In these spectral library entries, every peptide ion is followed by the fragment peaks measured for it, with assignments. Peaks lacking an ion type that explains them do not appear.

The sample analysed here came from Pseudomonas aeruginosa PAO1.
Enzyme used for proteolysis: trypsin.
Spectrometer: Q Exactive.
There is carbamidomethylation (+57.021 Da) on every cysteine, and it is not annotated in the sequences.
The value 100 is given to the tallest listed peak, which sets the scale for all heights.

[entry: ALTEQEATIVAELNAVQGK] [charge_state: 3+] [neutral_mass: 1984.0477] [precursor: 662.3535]
157.1331   45 [a2]; 185.1278   27 [b2]; 201.0867   32 [internal EA]; 204.1328   67 [y2]; 228.1334   36 [internal LN];
314.1818   27 [y3-H2O]; 315.1646   30 [y3-NH3]; 332.1947   31 [y3]; 431.2584   28 [y4]; 502.2983   25 [y5];
616.3374   100 [y6]; 729.4238   71 [y7]; 826.3916   38 [b8-H2O]; 858.4590   30 [y8]; 929.5023   98 [y9];
939.4762   39 [b9-H2O]
$$$$
ID confidence: near certain

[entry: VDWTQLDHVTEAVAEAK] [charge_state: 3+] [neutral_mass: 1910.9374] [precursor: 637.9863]
159.0913   100 [imm(W)]; 187.1073   28 [a2]; 201.0858   5 [internal EA]; 201.1229   52 [y2-NH3]; 215.1022   26 [b2];
218.1492   45 [y2]; 229.1174   50 [internal LD]; 242.1495   5 [internal QL]; 274.1182   12 [internal DW-CO]; 302.1113   7 [internal DW];
329.1830   5 [y3-H2O]; 347.1927   5 [y3]; 366.1772   5 [internal LDH]; 418.2289   21 [y4]; 517.2964   4 [y5];
641.8360   5 [y12++]; 642.3318   7 [y12++ 13C]; 696.8559   5 [y13-H2O++]; 697.3442   13 [y13-NH3++]; 717.3688   12 [y7];
747.3884   4 [y14-H2O++]; 756.3906   24 [y14++]; 818.4224   55 [y8]; 849.4216   14 [y15++]; 906.9380   14 [y16++];
917.4881   14 [y9]; 995.4586   5 [b8]; 1054.5449   17 [y10]; 1169.5811   5 [y11]
$$$$
ID confidence: near certain